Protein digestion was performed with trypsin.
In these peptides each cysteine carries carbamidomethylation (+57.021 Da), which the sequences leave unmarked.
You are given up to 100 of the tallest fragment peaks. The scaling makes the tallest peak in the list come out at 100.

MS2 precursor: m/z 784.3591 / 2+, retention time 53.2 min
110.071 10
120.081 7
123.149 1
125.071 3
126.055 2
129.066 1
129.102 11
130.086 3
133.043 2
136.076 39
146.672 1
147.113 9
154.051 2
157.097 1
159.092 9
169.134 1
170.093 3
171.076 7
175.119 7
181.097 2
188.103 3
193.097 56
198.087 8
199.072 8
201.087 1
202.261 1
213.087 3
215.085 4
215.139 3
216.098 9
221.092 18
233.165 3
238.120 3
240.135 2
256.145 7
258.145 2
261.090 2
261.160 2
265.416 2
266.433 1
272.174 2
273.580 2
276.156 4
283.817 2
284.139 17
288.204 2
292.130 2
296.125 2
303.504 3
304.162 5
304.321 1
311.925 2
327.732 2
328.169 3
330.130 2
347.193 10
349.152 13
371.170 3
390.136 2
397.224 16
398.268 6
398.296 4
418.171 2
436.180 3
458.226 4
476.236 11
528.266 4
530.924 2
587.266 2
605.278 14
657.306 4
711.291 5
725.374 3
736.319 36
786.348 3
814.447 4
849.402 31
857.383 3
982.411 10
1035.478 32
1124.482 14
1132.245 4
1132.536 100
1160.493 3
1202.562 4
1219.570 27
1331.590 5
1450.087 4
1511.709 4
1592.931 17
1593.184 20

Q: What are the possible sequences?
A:
1) GYQSPWLMEEAEK (0.99)

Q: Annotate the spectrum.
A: 129.102 y1-H2O, 130.086 y1-NH3, 136.076 Y immonium, 147.113 y1, 159.092 W immonium, 188.103 internal-QS-CO, 193.097 a2, 198.087 internal-QS-H2O, 201.087 internal-EA, 216.098 internal-QS, 221.092 b2, 256.145 internal-PW-CO, 258.145 y2-H2O, 261.090 internal-ME, 276.156 y2, 284.139 internal-PW, 292.130 internal-YQ, 330.130 internal-EEA, 347.193 y3, 349.152 b3, 371.170 internal-SPW, 390.136 internal-MEE, 397.224 internal-PWL, 418.171 b4-H2O, 436.180 b4, 458.226 y4-H2O, 476.236 y4, 528.266 internal-PWLM, 587.266 y5-H2O, 605.278 y5, 657.306 internal-PWLME, 736.319 y6, 786.348 internal-PWLMEE, 849.402 y7, 1035.478 y8, 1132.536 y9, 1219.570 y10

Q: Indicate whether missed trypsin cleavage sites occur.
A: None present.